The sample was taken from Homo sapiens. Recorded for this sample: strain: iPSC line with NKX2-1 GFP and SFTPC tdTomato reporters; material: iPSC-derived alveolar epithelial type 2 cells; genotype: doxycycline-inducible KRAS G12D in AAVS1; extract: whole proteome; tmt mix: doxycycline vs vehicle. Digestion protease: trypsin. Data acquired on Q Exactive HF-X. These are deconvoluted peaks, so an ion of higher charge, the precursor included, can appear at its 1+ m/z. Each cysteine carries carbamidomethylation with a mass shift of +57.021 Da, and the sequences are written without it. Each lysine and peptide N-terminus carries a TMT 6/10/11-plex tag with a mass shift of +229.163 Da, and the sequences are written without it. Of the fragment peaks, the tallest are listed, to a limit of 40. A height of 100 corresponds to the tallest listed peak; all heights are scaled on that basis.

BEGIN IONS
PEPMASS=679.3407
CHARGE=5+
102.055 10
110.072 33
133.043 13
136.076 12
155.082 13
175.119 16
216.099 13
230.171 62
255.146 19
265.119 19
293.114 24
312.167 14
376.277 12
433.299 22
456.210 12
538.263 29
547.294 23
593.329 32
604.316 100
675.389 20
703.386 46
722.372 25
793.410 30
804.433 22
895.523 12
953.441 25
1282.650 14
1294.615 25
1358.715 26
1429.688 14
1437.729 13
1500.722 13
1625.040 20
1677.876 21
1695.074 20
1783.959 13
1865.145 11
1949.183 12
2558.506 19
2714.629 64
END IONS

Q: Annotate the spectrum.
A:
255.146  y2
312.167  y3
538.263  y5
895.523  y6
1282.650  y9
1429.688  y10
1500.722  y11
547.294  b3
604.316  b4
703.386  b5
804.433  b6
1677.876  b12
675.389  a5
102.055  immonium E
110.072  immonium H
230.171  whole tag

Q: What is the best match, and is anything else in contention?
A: TSEGVTNEKGTDSQAM(ox)EEEKPEGHV
Match confidence: 0.99